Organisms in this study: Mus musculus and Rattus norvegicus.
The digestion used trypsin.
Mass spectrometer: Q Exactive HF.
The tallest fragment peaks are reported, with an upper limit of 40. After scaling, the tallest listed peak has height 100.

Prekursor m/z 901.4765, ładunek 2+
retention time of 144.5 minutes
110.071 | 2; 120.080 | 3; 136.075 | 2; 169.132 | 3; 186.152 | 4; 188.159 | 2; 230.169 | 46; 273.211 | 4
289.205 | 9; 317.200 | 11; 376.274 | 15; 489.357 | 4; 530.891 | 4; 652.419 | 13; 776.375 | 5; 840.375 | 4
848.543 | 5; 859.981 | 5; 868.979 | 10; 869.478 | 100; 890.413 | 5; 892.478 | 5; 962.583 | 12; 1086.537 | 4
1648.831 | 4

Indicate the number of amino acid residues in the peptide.
The peptide is 11 residues long.

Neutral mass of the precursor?
The value is 1800.938 Da, the product of (m/z − 1.00728) and 2.

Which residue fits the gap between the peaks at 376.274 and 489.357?
The residue mass of leucine or isoleucine (L/I) is 113.084, which matches the gap of 113.083.

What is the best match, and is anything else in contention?
(tmt)-SM(ox)NFDNPVYLK(tmt) [99%]

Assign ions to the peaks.
376.274	y1 +K(tmt)
489.357	y2 +L
652.419	y3 +Y
848.543	y5 +PV
962.583	y6 +N
317.200	b1 +(tmt)-S
840.375	b5
776.375	b5-CH4SO
890.413	b6-CH4SO
1086.537	b8-CH4SO
289.205	a1
869.478	precursor-CH4SO^2
892.478	precursor-H2O^2
120.080	immonium F
136.075	immonium Y
230.169	intact tag

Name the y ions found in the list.
y1, y2, y3, y5 and y6.